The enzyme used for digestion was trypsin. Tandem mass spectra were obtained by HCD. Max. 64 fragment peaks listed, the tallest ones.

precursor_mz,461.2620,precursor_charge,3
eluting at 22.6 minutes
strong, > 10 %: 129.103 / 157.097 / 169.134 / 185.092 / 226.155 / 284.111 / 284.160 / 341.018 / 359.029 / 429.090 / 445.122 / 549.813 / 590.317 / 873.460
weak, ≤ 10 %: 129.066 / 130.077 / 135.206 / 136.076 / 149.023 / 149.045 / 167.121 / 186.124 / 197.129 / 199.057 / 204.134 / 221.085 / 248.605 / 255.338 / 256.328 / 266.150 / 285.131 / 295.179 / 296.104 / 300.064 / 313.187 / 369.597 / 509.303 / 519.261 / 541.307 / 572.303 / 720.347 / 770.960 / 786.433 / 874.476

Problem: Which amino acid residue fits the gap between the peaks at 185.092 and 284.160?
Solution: The peaks are 99.068 apart, matching valine (V) with residue mass 99.068.

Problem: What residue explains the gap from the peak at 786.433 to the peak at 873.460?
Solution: The difference is 87.027, which corresponds to serine (S), residue mass 87.032.

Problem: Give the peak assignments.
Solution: 204.134: y2 | 590.317: y5 | 786.433: y7 | 873.460: y8 | 549.813: y10(2+) | 185.092: b2 | 284.160: b3 | 509.303: b5 | 129.103: y1-H2O | 186.124: y2-H2O | 572.303: y5-H2O | 541.307: y10-NH3(2+) | 266.150: b3-H2O | 157.097: a2 | 295.179: PKS-H2O internal | 313.187: PKS internal

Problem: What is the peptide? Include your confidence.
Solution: SPVPKSPVEEKGK
Match confidence: secure, 99%

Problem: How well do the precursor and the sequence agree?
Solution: Since the calculated m/z is 461.2610, the error works out to +2.1 ppm.

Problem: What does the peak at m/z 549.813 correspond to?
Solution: m/z 549.813 is identified as y10(2+), representing the last 10 residues (PKSPVEEKGK), charge 2+.

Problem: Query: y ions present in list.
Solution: y2, y5, y7, y8 and y10.

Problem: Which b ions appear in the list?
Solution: b2, b3 and b5.